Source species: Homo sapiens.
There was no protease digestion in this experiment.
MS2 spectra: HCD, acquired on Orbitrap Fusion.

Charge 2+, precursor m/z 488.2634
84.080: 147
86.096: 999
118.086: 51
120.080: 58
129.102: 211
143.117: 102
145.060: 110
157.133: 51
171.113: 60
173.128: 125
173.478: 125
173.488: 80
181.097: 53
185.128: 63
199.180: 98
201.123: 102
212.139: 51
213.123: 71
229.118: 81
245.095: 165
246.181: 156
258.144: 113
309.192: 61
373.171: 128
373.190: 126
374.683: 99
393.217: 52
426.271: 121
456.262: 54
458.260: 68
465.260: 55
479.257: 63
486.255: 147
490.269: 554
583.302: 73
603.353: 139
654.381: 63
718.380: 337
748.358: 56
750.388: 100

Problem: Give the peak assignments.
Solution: 118.086: y1 | 246.181: y2 | 393.217: y3 | 490.269: y4 | 603.353: y5 | 718.380: y6 | 145.060: b2 | 258.144: b3 | 373.171: b4 | 486.255: b5 | 583.302: b6 | 426.271: y4-CH4SO | 654.381: y6-CH4SO | 458.260: a5 | 456.262: parent-CH4SO++ | 479.257: parent-H2O++ | 143.117: int. GL-CO | 171.113: int. GL | 201.123: int. LD-CO | 229.118: int. LD | 245.095: int. PM[+15.9949] | 373.190: int. PM[+15.9949]K | 84.080: immonium K-NH3 | 86.096: immonium L/I

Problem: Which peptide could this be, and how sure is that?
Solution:
* SGLDLPM[+15.9949]KV, 99%

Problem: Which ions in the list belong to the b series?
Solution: b2, b3, b4, b5 and b6.

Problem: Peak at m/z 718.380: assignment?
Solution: Ion y6 is the peak at m/z 718.380: the last 6 residues (DLPMKV), charge 1+.

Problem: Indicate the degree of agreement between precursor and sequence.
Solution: Error in ppm: +1.6 (calculated m/z 488.2626).